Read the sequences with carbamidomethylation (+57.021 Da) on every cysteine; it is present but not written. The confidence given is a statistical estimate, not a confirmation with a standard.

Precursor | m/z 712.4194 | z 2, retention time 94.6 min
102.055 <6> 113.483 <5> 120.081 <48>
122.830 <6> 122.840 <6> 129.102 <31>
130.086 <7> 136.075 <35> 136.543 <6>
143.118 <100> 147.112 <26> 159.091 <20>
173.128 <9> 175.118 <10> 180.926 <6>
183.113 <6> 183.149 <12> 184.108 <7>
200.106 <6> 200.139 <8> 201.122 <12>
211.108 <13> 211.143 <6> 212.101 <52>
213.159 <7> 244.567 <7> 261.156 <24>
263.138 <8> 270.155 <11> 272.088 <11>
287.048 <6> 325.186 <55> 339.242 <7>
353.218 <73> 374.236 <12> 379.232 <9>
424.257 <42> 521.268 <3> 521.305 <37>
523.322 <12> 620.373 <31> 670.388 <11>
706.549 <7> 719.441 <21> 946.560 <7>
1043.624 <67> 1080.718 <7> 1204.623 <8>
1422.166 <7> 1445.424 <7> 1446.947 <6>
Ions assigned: y1 147.11, y2 261.16, y3 374.24, y4 521.31, y5 620.37, y6 719.44, y8 946.56, y9 1043.62, b2 211.11, y1-H2O 129.10, y1-NH3 130.09, a2 183.11, int IPN 325.19, int PNLV 424.26, int PNLVV 523.32, int PNLVVF 670.39, Imm-F 120.08
Proposed sequence: [Gln->pyro-Glu]-QVGIPNLVVFLNK
Confidence: 99%
Modified residues: cyclisation to pyroglutamate on the N-terminus | Calculated monoisotopic mass: 1422.8235 Da | Bonds covered: 9 of 12 | Observed mass: 1422.824 Da | Order not shown by the fragments: Q1-V2, G3-I4, N6-L7

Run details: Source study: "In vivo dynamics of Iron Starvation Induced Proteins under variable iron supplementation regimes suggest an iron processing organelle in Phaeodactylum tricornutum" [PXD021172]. The sample analysed here came from Phaeodactylum tricornutum. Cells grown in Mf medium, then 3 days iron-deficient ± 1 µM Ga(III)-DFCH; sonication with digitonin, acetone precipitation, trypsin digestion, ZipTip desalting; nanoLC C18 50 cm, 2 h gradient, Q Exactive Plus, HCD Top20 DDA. Sample details: material: cells. The digest was prepared with trypsin. The mass spectrometer used for acquisition was Q Exactive Plus.